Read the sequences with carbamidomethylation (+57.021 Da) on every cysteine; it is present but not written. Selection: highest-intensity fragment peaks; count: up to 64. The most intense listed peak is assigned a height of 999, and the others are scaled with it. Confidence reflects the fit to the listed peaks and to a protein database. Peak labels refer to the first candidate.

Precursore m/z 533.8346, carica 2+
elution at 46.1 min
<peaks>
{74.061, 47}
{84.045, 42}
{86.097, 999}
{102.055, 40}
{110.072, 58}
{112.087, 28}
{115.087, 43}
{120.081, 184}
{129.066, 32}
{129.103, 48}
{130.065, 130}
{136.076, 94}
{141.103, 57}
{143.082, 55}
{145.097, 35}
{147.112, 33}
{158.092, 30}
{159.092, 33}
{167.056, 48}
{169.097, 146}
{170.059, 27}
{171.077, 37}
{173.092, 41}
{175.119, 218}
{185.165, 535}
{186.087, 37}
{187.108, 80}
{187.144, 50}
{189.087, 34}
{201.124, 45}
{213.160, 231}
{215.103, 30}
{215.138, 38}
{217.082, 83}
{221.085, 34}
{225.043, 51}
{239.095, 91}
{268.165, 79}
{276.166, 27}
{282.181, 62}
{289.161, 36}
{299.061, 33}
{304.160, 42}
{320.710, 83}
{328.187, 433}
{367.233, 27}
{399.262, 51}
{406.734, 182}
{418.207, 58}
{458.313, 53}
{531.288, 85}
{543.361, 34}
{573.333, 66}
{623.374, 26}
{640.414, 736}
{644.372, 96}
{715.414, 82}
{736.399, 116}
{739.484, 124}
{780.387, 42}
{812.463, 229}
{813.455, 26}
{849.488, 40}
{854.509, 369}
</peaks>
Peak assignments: 86.097 is L/I immonium | 112.087 is R-NH3 immonium | 141.103 is internal PA-CO | 158.092 is y1-NH3 | 169.097 is internal PA | 175.119 is y1 | 185.165 is a2 | 187.108 is internal VD-CO | 213.160 is b2 | 215.103 is internal VD | 268.165 is internal VPA | 320.710 is y6++ | 328.187 is b3 | 367.233 is internal VPAV | 543.361 is y5 | 640.414 is y6 | 739.484 is y7 | 854.509 is y8
Putative peptide: LVDVPAVVVR (0.99)
Modifications: none
Chemical formula: C49H87N13O13
Precursor mass error: +0.0 ppm
Intensity explained: 60%
Apparently also in the isolation window: AALPALIEGGR, charge 2, m/z 534.31; its peaks: 143.082 is b2 | 289.161 is y3 | 418.207 is y4 | 531.288 is y5 | 644.372 is y6 | 715.414 is y7 | 812.463 is y8

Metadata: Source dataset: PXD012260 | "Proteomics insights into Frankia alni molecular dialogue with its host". organism=Frankia alni ACN14a. Sample details: strain: ACN14a. Digestion enzyme: trypsin. MS/MS acquired on Q Exactive.